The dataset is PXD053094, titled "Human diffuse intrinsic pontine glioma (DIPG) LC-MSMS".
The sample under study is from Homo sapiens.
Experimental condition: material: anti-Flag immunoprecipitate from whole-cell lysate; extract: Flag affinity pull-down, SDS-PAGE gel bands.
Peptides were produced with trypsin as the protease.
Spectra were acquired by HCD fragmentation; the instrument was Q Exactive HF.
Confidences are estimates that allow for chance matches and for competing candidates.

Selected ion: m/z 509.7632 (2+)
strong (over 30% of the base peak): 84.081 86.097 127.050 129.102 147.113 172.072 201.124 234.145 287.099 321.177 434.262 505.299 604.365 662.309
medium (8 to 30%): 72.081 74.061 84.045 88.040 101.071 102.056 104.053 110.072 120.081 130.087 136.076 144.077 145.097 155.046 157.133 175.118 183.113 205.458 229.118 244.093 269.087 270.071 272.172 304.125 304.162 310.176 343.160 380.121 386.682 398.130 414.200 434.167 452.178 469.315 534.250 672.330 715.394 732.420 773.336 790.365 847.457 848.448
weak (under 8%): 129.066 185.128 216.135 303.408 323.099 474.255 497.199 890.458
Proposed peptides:
#1 GNDQVAISSK (secure, 99%)
Mods: none
Elemental formula: C41H71N13O17
Precursor error: +2.7 ppm
Intensity explained: 72%
Source protein: General transcription and DNA repair factor IIH helicase subunit XPD (ERCC2, P18074)
Protein positions: 498-507
Fragment ions: 72.081 imm V, 84.045 imm Q-NH3, 84.081 imm K-NH3, 86.097 imm L/I, 88.040 imm D, 101.071 imm Q, 129.102 y1-H2O, 130.087 y1-NH3, 144.077 a2, 147.113 y1, 155.046 b2-NH3, 157.133 internal-AI-CO, 172.072 b2, 183.113 internal-IS-H2O, 185.128 internal-AI, 201.124 internal-IS, 216.135 y2-H2O, 234.145 y2, 244.093 internal-DQ, 269.087 b3-H2O, 270.071 b3-NH3, 287.099 b3, 321.177 y3, 343.160 internal-DQV, 398.130 b4-NH3, 414.200 internal-DQVA, 434.262 y4, 497.199 b5-NH3, 505.299 y5, 604.365 y6, 715.394 y7-NH3, 732.420 y7, 847.457 y8